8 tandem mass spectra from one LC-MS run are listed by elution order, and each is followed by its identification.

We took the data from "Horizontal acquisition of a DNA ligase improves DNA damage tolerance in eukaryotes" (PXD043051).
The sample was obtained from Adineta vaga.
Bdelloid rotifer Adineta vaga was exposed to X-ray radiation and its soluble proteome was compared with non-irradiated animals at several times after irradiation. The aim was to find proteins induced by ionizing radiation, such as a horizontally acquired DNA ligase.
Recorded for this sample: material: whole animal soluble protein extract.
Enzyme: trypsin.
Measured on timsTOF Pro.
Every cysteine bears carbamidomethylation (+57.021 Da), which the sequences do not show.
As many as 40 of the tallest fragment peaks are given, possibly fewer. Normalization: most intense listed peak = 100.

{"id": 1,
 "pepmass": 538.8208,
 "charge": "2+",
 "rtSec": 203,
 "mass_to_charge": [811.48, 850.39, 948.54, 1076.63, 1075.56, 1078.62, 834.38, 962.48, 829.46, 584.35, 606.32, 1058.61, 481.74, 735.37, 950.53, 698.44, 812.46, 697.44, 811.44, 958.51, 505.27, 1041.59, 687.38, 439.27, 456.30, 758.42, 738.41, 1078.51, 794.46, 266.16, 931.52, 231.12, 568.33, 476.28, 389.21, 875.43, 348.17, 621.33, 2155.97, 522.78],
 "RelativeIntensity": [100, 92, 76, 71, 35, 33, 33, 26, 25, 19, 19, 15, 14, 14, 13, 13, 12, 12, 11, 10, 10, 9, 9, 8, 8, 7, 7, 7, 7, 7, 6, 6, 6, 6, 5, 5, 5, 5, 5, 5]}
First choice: KHNLQPLAR - almost certain
Mods: none; Calculated monoisotopic mass: 1075.6251 Da; Matched intensity: 40%; From protein: 3-ketoacyl-CoA thiolase, mitochondrial (BJG266_LOCUS447, A0A813PFG6); Location: 272-280
Assignments: y_7 (811.48), y_8 (948.54), precursor (1076.63), y_5 (584.35), y_6 (697.44), y_4-NH3 (439.27), y_4 (456.30), y_7-NH3 (794.46), b_2 (266.16), y_8-NH3 (931.52)
Likely interfering peptide: IIDETSKDR [z=2] - y_4 (505.27), y_5 (606.32), y_6 (735.37), y_7 (850.39)

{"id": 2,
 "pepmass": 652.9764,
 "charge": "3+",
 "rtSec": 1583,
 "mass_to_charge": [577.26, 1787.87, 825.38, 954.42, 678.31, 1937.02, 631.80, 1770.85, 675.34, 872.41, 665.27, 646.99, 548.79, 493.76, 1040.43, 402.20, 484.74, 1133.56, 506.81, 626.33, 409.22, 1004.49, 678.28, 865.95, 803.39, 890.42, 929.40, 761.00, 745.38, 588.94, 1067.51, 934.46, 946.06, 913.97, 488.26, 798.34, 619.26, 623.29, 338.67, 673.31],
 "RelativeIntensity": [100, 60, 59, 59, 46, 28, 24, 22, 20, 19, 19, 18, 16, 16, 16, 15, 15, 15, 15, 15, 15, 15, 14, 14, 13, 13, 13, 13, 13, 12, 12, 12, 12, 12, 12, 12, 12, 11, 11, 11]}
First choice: TKTETNQSIEFTGETDR - highly likely
Mods: none; Calculated monoisotopic mass: 1955.9072 Da; Matched intensity: 47%
Assignments: y_5 (577.26), y_7 (825.38), y_8 (954.42), y_6 (678.31), b_11-NH3++ (631.80), b_6 (675.34), b_8-H2O (872.41), precursor-H2O+++ (646.99), b_7++ (402.20), b_7 (803.39), b_8 (890.42), y_9 (1067.51)

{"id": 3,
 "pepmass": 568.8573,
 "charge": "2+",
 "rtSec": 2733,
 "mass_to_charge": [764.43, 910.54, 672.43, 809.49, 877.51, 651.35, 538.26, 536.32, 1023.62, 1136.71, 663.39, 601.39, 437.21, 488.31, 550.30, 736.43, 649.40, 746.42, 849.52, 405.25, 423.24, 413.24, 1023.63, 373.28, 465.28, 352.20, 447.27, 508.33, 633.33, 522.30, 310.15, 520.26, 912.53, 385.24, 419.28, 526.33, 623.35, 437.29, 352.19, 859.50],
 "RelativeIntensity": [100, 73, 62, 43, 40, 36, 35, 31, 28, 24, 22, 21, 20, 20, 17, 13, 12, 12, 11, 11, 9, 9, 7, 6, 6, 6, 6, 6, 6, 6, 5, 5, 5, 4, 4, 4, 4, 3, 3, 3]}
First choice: ILTHAIDLIK - almost certain
Mods: none; Calculated monoisotopic mass: 1135.6965 Da; Matched intensity: 77%
Assignments: b_7 (764.43), y_8 (910.54), y_6 (672.43), y_7 (809.49), b_8 (877.51), b_5 (536.32), y_9 (1023.62), precursor (1136.71), y_5 (601.39), int. HAID (437.21), y_4 (488.31), a_7 (736.43), b_7-H2O (746.42), a_8 (849.52), y_7++ (405.25), int. LTHA (423.24), int. AIDL (413.24), y_3 (373.28), b_4 (465.28), int. LTH (352.20), b_4-H2O (447.27), a_5 (508.33), int. THA (310.15), a_4 (437.29), b_8-H2O (859.50)

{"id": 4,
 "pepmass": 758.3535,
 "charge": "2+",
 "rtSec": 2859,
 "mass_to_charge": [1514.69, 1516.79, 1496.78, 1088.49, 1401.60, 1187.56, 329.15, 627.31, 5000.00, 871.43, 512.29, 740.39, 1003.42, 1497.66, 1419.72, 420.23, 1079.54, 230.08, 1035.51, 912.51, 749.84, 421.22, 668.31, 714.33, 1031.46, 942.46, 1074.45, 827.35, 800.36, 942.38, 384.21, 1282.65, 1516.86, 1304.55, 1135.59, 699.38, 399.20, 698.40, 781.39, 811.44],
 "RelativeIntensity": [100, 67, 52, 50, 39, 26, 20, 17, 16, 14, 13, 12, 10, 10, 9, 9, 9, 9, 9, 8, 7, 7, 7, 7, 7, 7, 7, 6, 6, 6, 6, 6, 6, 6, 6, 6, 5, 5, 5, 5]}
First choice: NDVVGCMIDLHDK - almost certain
Mods: only the fixed ones; Calculated monoisotopic mass: 1514.6857 Da; Matched intensity: 29%
Assignments: y_9 (1088.49), y_10 (1187.56), b_3 (329.15), y_5 (627.31), y_7 (871.43), y_4 (512.29), y_6 (740.39), b_2 (230.08), precursor-NH3++ (749.84), y_8 (1031.46), y_3 (399.20)

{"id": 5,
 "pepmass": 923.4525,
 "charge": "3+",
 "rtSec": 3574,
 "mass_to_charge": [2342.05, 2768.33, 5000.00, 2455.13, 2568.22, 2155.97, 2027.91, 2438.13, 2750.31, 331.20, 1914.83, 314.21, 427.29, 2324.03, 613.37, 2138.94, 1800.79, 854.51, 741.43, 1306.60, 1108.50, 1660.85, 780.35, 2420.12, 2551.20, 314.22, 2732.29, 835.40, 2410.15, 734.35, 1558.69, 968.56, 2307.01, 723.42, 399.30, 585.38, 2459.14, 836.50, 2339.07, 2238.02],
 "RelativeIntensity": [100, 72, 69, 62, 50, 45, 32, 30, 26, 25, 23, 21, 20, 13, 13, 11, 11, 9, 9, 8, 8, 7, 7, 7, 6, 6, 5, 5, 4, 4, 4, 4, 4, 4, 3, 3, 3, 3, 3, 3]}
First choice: SIIIWQLNNQHDPTGESTSCGVPSK - almost certain
Mods: only the fixed ones; Calculated monoisotopic mass: 2767.3235 Da; Matched intensity: 83%
Assignments: y_21 (2342.05), precursor (2768.33), y_22 (2455.13), y_23 (2568.22), y_20 (2155.97), y_19 (2027.91), b_22 (2438.13), y_3 (331.20), y_18 (1914.83), b_3 (314.21), b_4 (427.29), y_21-H2O (2324.03), b_5 (613.37), y_20-NH3 (2138.94), y_17 (1800.79), b_7 (854.51), b_6 (741.43), y_13 (1306.60), y_11 (1108.50), b_14 (1660.85), b_22-H2O (2420.12), y_23-NH3 (2551.20), y_8 (835.40), a_22 (2410.15), y_7 (734.35), y_15 (1558.69), b_8 (968.56), b_6-H2O (723.42), a_4 (399.30), a_5 (585.38), b_7-H2O (836.50), b_21 (2339.07)

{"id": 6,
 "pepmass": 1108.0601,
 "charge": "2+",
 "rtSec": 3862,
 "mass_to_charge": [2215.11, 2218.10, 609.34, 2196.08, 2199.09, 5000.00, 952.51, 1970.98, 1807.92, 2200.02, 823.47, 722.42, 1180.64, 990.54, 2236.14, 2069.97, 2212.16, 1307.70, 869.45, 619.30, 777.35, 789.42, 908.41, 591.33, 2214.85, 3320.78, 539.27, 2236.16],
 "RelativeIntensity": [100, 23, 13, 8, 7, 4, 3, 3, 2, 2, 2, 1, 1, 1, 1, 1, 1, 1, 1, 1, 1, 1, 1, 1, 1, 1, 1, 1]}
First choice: LMYENGSIQNIETIPDHIK - highly likely
Mods: none; Calculated monoisotopic mass: 2214.0991 Da; Matched intensity: 68%
Assignments: precursor (2215.11), y_5 (609.34), y_8 (952.51), y_17 (1970.98), y_16 (1807.92), y_7 (823.47), y_6 (722.42), y_11 (1307.70), b_8 (908.41), y_5-H2O (591.33)

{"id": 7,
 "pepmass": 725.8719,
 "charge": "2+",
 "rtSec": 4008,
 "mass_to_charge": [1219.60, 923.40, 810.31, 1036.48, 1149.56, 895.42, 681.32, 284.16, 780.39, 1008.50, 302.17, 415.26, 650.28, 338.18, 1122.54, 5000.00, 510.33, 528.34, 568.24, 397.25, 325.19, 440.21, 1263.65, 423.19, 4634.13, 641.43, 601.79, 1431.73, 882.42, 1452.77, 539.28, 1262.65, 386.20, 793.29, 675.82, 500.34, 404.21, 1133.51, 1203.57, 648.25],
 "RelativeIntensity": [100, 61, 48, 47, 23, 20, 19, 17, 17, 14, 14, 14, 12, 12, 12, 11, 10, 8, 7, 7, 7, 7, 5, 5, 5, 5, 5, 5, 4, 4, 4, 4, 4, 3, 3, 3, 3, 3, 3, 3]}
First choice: TSLLLLCDMQEK - almost certain
Mods: only the fixed ones; Calculated monoisotopic mass: 1449.7207 Da; Matched intensity: 51%
Assignments: y_7 (923.40), y_6 (810.31), y_8 (1036.48), y_9 (1149.56), b_3-H2O (284.16), b_3 (302.17), b_4 (415.26), y_5 (650.28), b_5-H2O (510.33), b_5 (528.34), b_4-H2O (397.25), y_10 13C (1263.65), b_6 (641.43), y_10 (1262.65), y_6-NH3 (793.29), a_5 (500.34), y_3 (404.21)
Likely interfering peptide: TMPNIDVIDDYR [z=2] - y_2 (338.18), y_4 (568.24), y_5 (681.32), y_6 (780.39), y_7 (895.42), y_8 (1008.50), y_9 (1122.54), y_10 (1219.60)

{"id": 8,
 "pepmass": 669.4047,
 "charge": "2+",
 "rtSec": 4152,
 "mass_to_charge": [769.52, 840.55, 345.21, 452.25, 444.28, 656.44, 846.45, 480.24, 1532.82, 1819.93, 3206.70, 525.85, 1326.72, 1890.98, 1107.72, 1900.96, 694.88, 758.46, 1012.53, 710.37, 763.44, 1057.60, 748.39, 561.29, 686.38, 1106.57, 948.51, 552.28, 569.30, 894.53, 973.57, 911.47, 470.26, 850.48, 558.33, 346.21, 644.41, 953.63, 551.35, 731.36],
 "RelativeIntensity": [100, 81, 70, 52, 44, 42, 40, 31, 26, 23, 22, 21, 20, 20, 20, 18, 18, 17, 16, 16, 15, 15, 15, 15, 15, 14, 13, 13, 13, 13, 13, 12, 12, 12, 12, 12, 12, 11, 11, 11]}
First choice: ETGPIAIVLVPTK - almost certain
Mods: none; Calculated monoisotopic mass: 1336.7966 Da; Matched intensity: 48%
Assignments: y_7 (769.52), y_8 (840.55), y_3 (345.21), y_4 (444.28), y_6 (656.44), b_5-H2O (480.24), y_10++ (525.85), y_11 (1107.72), b_8-H2O (763.44), b_6 (569.30), b_9 (894.53), y_9 (953.63)